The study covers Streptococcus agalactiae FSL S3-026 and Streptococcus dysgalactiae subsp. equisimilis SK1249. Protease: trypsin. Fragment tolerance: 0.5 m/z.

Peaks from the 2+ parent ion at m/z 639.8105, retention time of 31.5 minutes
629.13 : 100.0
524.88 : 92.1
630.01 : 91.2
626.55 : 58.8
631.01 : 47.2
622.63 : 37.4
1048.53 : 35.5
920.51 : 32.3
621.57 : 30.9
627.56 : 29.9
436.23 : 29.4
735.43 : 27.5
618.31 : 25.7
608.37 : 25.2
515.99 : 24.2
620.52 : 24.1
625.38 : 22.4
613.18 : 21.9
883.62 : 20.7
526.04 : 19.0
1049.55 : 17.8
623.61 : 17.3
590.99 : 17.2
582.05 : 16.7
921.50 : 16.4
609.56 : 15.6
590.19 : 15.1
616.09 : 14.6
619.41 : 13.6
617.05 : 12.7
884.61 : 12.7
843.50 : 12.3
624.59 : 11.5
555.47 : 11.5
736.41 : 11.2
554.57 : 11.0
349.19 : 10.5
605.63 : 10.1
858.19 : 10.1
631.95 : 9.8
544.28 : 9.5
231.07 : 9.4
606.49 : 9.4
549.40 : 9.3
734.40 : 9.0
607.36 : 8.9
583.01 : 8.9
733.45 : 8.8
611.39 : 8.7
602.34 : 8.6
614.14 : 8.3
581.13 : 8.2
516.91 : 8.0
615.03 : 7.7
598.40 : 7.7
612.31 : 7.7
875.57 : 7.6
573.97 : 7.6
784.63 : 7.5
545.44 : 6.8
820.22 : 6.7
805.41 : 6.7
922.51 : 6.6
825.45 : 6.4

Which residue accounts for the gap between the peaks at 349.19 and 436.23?
The distance between the peaks is 87.04, which fits the residue mass of serine (S), 87.03.

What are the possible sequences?
TEQGQVSLSSDK (prob. 99%)

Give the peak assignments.
231.07	b2+
349.19	y3+
436.23	y4+
524.88	y10++
544.28	b5+
549.40	y5+
618.31	y6-H2O+
619.41	y6-H2O+ iso1
625.38	b6-H2O+
735.43	y7+
736.41	y7+ iso1
825.45	b8-H2O+
843.50	b8+
920.51	y9+
921.50	y9+ iso1
1048.53	y10+
1049.55	y10+ iso1